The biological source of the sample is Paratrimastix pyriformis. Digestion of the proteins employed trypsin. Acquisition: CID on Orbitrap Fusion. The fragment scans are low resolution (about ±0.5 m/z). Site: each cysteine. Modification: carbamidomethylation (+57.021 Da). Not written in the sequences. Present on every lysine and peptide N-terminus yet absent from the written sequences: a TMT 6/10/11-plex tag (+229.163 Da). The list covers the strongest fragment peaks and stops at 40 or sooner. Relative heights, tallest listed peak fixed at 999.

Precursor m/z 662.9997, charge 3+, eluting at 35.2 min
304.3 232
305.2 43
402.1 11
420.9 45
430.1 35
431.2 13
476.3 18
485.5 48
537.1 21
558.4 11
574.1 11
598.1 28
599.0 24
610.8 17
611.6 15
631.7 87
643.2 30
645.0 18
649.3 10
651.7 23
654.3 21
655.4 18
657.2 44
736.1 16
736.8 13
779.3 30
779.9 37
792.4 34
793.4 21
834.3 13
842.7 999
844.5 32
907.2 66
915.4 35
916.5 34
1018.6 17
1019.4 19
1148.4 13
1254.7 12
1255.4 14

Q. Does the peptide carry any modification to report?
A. None to report.

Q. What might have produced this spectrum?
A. AEPQHPEEPARPDER, probability 99%

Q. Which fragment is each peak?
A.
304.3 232 y2
305.2 43 unassigned
402.1 11 unassigned
420.9 45 y7^2+
430.1 35 b2
431.2 13 b2 13C
476.3 18 unassigned
485.5 48 unassigned
537.1 21 unassigned
558.4 11 unassigned
574.1 11 unassigned
598.1 28 y10^2+
599.0 24 unassigned
610.8 17 unassigned
611.6 15 unassigned
631.7 87 unassigned
643.2 30 unassigned
645.0 18 unassigned
649.3 10 unassigned
651.7 23 unassigned
654.3 21 y5-18
655.4 18 unassigned
657.2 44 precursor-18^3+
736.1 16 unassigned
736.8 13 unassigned
779.3 30 unassigned
779.9 37 y13^2+
792.4 34 b5
793.4 21 b5 13C
834.3 13 unassigned
842.7 999 b13^2+
844.5 32 unassigned
907.2 66 b14^2+
915.4 35 unassigned
916.5 34 unassigned
1018.6 17 b7
1019.4 19 unassigned
1148.4 13 unassigned
1254.7 12 unassigned
1255.4 14 unassigned

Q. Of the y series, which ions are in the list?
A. y2, y7, y10 and y13.

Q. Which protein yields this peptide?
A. PPM-type phosphatase domain-containing protein (PAPYR_430, A0ABQ8UVP2), residues 469 to 483.